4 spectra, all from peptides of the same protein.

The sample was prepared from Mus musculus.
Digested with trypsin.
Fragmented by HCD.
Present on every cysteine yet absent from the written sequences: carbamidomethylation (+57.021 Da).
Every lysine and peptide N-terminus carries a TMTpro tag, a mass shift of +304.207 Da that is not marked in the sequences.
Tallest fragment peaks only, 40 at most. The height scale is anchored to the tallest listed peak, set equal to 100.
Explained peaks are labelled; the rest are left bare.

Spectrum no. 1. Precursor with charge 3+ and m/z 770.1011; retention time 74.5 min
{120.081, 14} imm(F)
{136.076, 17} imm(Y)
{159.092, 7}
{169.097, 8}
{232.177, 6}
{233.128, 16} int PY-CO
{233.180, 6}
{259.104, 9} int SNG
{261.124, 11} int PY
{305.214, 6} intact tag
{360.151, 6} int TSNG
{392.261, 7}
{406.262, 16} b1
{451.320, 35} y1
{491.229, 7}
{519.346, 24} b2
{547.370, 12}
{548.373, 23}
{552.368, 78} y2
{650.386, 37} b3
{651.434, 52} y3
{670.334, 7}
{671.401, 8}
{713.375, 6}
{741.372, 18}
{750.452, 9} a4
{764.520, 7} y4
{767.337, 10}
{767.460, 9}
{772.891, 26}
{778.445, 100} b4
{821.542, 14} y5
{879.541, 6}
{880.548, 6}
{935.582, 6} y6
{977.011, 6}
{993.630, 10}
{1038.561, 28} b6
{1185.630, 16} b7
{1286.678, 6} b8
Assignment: TIMQPYFTSNGLVTK
Reliability: high

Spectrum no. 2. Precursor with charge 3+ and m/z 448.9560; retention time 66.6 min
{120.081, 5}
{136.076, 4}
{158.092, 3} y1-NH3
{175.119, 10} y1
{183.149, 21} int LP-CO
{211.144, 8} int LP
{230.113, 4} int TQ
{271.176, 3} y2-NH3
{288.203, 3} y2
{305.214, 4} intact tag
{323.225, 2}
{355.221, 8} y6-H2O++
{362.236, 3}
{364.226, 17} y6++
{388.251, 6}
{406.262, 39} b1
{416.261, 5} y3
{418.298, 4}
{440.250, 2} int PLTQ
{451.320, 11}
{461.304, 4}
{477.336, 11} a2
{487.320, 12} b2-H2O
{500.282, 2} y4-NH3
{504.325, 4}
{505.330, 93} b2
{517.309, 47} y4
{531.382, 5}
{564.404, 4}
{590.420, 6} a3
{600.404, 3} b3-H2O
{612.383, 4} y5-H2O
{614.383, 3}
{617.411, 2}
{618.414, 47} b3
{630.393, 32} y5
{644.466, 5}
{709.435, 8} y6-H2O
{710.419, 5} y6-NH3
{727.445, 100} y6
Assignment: TVLPLTQLR
Reliability: high

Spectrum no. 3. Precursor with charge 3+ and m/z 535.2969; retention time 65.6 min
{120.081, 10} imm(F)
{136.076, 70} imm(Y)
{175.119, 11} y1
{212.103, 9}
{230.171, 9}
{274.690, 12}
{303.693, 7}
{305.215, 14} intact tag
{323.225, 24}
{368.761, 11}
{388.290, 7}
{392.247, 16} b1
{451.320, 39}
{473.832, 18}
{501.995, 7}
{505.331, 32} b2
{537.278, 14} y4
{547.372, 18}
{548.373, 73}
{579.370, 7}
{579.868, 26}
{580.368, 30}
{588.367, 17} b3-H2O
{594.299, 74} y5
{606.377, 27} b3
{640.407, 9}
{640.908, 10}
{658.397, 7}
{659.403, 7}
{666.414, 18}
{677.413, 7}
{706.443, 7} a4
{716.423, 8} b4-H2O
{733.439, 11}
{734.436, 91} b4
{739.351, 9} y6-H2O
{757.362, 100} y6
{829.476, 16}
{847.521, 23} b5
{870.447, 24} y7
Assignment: SLTQIYGTFNR
Reliability: high

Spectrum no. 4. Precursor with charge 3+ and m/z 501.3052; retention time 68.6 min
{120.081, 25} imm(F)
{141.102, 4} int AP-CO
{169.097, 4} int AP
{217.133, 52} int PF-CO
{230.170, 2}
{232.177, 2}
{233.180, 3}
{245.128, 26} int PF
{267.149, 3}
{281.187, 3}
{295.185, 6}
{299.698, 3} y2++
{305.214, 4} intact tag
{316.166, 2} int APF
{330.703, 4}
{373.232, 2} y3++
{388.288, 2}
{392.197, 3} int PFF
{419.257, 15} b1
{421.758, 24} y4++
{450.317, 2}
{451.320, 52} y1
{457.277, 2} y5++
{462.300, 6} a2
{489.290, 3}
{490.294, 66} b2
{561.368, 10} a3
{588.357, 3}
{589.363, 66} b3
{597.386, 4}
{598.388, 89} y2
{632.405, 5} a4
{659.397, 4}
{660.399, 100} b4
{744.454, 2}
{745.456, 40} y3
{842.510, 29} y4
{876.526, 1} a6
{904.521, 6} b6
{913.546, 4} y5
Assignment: NAVAPFFK
Reliability: high

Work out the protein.
Cytoplasmic dynein 1 heavy chain 1 (Dync1h1, Q9JHU4).